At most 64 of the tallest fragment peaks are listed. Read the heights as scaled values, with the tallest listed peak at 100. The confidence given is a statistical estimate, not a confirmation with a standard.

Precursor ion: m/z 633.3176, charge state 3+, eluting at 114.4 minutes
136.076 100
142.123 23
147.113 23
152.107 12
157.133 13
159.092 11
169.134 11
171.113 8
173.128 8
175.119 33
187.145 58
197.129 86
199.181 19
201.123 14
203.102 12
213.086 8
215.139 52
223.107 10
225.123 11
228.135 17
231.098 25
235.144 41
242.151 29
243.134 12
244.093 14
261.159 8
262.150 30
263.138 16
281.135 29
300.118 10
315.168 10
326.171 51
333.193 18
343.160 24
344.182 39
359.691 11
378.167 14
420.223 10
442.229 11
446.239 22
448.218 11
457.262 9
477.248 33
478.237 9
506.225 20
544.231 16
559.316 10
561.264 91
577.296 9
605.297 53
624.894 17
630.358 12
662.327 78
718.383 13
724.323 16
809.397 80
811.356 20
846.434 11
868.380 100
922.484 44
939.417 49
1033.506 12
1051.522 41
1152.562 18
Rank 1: VYDAGVIQLAGSYP[+15.9949]GESR
Confidence in the match: 90%
Monoisotopic mass: 1896.9218 Da
Precursor error: +4.8 ppm
Share of listed intensity explained: 49%
Bond coverage: 14 of 17
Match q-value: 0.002
Organism: Caenorhabditis elegans
Precursor neutral mass: 1896.931 Da
Order not shown by the fragments: V1-Y2, A4-G5, G15-E16
Peak assignments:
136.076 100 imm. Y
142.123 23 ?
147.113 23 ?
152.107 12 ?
157.133 13 ?
159.092 11 ?
169.134 11 ?
171.113 8 ?
173.128 8 ?
175.119 33 y1
187.145 58 ?
197.129 86 ?
199.181 19 ?
201.123 14 ?
203.102 12 ?
213.086 8 ?
215.139 52 ?
223.107 10 ?
225.123 11 ?
228.135 17 internal-AGV
231.098 25 ?
235.144 41 a2
242.151 29 internal-IQ
243.134 12 ?
244.093 14 internal-DAG
261.159 8 ?
262.150 30 y2
263.138 16 b2
281.135 29 y5++
300.118 10 internal-P[+15.9949]GE
315.168 10 ?
326.171 51 ?
333.193 18 ?
343.160 24 internal-DAGV
344.182 39 ?
359.691 11 ?
378.167 14 b3
420.223 10 ?
442.229 11 ?
446.239 22 ?
448.218 11 y4
457.262 9 ?
477.248 33 ?
478.237 9 ?
506.225 20 b5
544.231 16 y5-NH3
559.316 10 ?
561.264 91 y5
577.296 9 a6
605.297 53 b6
624.894 17 ?
630.358 12 ?
662.327 78 ?
718.383 13 b7
724.323 16 y6
809.397 80 y16-H2O++
811.356 20 y7
846.434 11 b8
868.380 100 y8
922.484 44 ?
939.417 49 y9
1033.506 12 ?
1051.522 41 ?
1152.562 18 ?

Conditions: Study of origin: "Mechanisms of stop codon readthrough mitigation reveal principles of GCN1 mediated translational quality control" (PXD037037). Organisms in this study: Caenorhabditis elegans and Homo sapiens. Protein cleavage by trypsin. Instrument: Q Exactive HF; fragmentation: HCD.